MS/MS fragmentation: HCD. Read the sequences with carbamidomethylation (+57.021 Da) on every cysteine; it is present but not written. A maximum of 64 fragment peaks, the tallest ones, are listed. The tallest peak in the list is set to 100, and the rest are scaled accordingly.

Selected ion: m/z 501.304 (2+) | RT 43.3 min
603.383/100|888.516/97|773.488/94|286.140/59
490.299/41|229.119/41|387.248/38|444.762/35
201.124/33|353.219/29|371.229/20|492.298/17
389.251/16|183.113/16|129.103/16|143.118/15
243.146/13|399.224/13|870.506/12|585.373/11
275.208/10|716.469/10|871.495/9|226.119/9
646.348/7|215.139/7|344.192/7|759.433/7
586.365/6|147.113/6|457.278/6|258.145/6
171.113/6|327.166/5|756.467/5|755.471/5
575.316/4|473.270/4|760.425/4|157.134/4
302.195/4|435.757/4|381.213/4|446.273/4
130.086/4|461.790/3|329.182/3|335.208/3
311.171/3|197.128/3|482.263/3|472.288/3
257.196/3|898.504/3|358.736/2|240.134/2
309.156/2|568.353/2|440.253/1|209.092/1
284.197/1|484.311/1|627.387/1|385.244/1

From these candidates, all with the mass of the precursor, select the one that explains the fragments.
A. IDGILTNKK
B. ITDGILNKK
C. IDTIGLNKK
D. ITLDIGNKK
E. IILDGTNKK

A, which is IDGILTNKK. Ion types: b and y; matched: 15 for A, 6 for B, 8 for C, 7 for D and 6 for E.

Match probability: 99%
Assigned peaks:
- y1-H2O, 129.10
- y1-NH3, 130.09
- int GI-CO, 143.12
- y1, 147.11
- int GI, 171.11
- int LT-H2O, 197.13
- a2, 201.12
- int LT, 215.14
- b2, 229.12
- int NK, 243.15
- y2-H2O, 257.20
- a3, 258.15
- y2, 275.21
- int GIL, 284.20
- b3, 286.14
- y5²⁺, 302.20
- int LTN-H2O, 311.17
- int LTN, 329.18
- int TNK, 344.19
- y6²⁺, 358.74
- a4, 371.23
- b4-H2O, 381.21
- int GILT, 385.24
- y7²⁺, 387.25
- y3, 389.25
- b4, 399.22
- y8-H2O²⁺, 435.76
- y8²⁺, 444.76
- int LTNK, 457.28
- y4-H2O, 472.29
- y4-NH3, 473.27
- y4, 490.30
- precursor-H2O²⁺, 492.30
- y5-H2O, 585.37
- y5, 603.38
- y6, 716.47
- y7-H2O, 755.47
- y7-NH3, 756.47
- y7, 773.49
- y8-H2O, 870.51
- y8-NH3, 871.50
- y8, 888.52